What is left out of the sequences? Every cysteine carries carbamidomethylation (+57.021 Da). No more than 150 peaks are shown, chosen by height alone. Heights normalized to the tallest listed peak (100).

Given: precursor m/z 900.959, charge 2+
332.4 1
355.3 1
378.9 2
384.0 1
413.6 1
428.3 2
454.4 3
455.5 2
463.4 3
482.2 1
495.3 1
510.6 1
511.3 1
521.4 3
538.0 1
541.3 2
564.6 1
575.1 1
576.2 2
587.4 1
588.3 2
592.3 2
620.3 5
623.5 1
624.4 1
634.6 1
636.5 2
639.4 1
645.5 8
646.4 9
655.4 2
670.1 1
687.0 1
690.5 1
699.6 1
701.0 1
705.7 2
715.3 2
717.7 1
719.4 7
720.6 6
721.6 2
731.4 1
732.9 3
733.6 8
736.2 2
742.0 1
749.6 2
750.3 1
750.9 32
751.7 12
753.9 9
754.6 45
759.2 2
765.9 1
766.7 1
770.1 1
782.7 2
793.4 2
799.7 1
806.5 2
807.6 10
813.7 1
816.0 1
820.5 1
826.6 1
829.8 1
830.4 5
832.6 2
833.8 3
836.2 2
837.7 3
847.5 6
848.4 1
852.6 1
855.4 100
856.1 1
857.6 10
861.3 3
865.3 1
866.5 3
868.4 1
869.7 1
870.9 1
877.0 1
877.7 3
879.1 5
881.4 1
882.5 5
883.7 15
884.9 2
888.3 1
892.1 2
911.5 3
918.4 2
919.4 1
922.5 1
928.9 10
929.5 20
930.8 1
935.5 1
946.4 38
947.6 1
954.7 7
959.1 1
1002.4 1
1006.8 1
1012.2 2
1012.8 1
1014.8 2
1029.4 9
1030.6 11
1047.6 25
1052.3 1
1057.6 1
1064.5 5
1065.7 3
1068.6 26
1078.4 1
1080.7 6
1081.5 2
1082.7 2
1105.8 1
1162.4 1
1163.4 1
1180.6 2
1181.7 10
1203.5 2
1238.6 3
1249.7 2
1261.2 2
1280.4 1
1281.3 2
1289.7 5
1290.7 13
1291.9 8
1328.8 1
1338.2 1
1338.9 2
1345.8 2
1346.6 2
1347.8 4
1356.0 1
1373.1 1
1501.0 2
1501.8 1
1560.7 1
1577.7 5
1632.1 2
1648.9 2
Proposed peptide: VYEEVLNVTPNDGFAK(+6) (prob. 99%)
Modified residues: a heavy SILAC label on K16; Molecular formula: C75[13C]6H123N19O27; Theoretical neutral mass: 1799.9037 Da; Matched intensity: 49%; Protein match: Aspartyl/asparaginyl beta-hydroxylase (Asph, Q8BSY0); Location: 459-474; Neutral mass: 1799.903 Da
Fragment matches:
ion	m/z
y8	855.4
y7	754.6
b8	946.4
y10	1068.6
b9	1047.6
b8-NH3	929.5
b9-NH3	1030.6
y11	1181.7
b9-H2O	1029.4
b6	733.6
y9	954.7
b7	847.5
b14	1577.7
b5	620.3
b7-NH3	830.4
b4	521.4
b6-H2O	715.3
y4	428.3
b15	1648.9
precursor-H2O²⁺	892.1
b8 13C	947.6
b7 13C	848.4

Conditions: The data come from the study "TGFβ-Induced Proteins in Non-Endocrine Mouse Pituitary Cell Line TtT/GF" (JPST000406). This sample is of Mus musculus origin. Recorded for this sample: strain: TtT/GF; material: cultured cells; silac mix: vehicle (light) and TGFβ (heavy); fraction: fraction 2. Proteins were proteolysed with trypsin. The instrument was LTQ Orbitrap. The fragment scans are low resolution (about ±0.5 m/z).